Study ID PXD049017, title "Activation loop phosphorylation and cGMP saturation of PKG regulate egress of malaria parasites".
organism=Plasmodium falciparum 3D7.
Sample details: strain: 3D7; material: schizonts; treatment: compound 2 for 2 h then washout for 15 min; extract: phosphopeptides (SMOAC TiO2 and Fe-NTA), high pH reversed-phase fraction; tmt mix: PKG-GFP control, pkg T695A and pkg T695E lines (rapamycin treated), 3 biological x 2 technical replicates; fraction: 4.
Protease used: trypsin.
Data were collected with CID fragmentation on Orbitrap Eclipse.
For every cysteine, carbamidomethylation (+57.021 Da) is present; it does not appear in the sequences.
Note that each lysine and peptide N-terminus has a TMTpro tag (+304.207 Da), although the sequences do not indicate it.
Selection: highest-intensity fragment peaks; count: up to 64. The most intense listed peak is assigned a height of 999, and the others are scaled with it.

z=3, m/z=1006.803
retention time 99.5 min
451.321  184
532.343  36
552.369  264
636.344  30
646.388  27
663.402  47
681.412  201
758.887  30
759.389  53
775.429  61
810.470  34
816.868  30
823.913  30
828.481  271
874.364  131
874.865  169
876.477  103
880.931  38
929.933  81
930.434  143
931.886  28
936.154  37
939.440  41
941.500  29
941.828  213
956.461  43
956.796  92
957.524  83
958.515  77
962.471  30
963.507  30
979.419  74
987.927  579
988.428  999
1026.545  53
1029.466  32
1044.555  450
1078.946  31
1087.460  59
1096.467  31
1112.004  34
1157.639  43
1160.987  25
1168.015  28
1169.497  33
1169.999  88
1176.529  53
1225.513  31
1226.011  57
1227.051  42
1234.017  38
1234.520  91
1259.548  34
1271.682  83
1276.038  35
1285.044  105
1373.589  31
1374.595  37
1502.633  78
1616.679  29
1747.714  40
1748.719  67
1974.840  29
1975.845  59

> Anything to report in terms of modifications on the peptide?
Yes. Modification(s): phosphorylation on S7.

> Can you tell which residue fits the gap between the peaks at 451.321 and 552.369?
The gap amounts to 101.048; the matching residue is threonine (T) at residue mass 101.048.

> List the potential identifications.
* NINETSS(ph)ENENMNISEFETK: good, 90%
* NINETS(ph)SENENMNISEFETK: speculative, 10%

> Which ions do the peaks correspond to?
y1 451.321
b2 532.343
y2 552.369
y8^2+ 636.344
b3 646.388
y3-18 663.402
y3 681.412
y10^2+ 758.887
y10^2+ isotope 759.389
b4 775.429
y4-18 810.470
y4 828.481
b5 876.477
y5 957.524
b6 963.507
y6-18 1026.545
y6 1044.555
y7 1157.639
b8 1259.548
y8 1271.682
b9 1373.589
b9 isotope 1374.595
b10 1502.633
b11 1616.679
b12 1747.714
b12 isotope 1748.719
b14 1974.840
b14 isotope 1975.845

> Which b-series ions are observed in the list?
b2, b3, b4, b5, b6, b8, b9, b10, b11, b12 and b14.

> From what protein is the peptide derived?
Kelch domain-containing protein, putative (PF3D7_1125800, Q8IIA6), residues 506 to 525.